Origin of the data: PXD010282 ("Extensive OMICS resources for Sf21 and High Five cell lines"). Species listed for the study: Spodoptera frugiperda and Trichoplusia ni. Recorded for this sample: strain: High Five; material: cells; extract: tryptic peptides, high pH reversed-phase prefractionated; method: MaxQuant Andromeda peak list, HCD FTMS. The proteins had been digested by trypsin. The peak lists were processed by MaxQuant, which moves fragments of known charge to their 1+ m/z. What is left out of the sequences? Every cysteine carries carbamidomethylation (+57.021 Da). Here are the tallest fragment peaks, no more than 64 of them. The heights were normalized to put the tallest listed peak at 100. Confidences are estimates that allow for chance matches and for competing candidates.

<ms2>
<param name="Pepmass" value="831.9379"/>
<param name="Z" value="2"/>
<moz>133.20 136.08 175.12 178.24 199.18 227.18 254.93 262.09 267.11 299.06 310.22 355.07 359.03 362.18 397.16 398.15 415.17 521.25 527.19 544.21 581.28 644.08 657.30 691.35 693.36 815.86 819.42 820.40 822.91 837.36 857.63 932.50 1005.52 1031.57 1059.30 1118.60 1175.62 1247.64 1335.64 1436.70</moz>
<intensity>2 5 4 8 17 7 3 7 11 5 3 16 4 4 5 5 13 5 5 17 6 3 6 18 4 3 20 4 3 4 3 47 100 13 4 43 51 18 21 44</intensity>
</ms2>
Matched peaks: 175.12 = y1, 199.18 = a2, 227.18 = b2, 262.09 = int TC, 521.25 = y4, 691.35 = y6, 819.42 = y7, 932.50 = y8, 1031.57 = y9, 1118.60 = y10, 1175.62 = y11, 1335.64 = y12, 1436.70 = y13
Best hit: LITCGSVLQGLCSVR
How sure: almost certain, 99%
Mods: only the fixed ones | Backbone bonds with an ion: 10 of 14 | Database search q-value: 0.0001